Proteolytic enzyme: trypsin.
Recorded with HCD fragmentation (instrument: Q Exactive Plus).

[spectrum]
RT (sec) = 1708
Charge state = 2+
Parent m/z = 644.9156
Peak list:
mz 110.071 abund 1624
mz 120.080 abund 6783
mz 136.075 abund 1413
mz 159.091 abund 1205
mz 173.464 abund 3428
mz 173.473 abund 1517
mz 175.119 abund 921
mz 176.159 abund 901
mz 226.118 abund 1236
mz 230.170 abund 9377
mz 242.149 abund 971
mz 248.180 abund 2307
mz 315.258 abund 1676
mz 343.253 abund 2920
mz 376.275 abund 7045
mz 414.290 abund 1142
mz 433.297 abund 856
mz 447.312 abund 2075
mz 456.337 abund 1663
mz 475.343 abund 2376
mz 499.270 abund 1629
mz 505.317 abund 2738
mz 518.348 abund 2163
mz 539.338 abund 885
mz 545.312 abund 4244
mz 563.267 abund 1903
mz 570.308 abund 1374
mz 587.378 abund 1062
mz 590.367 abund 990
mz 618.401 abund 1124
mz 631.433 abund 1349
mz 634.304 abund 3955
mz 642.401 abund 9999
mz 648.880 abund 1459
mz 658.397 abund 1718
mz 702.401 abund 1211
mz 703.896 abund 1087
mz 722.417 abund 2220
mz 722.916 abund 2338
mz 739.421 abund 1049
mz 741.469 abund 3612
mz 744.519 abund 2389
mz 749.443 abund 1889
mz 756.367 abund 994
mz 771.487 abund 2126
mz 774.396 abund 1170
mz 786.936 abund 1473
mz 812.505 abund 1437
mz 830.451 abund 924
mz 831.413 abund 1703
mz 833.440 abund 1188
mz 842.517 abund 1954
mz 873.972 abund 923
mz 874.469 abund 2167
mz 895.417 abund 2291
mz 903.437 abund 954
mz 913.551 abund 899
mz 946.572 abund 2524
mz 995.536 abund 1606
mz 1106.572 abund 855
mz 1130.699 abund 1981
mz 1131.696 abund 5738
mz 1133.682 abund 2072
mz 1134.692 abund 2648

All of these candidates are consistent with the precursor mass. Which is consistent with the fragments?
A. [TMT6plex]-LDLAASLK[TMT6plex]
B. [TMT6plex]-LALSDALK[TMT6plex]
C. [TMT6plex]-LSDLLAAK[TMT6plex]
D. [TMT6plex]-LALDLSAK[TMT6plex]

Choose C, [TMT6plex]-LSDLLAAK[TMT6plex].

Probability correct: 0.99
Peak labels: 230.170 -> whole tag | 315.258 -> a1 | 343.253 -> b1 | 376.275 -> y1 | 447.312 -> y2 | 518.348 -> y3 | 545.312 -> b3 | 631.433 -> y4 | 658.397 -> b4 | 744.519 -> y5 | 771.487 -> b5 | 842.517 -> b6 | 913.551 -> b7 | 946.572 -> y7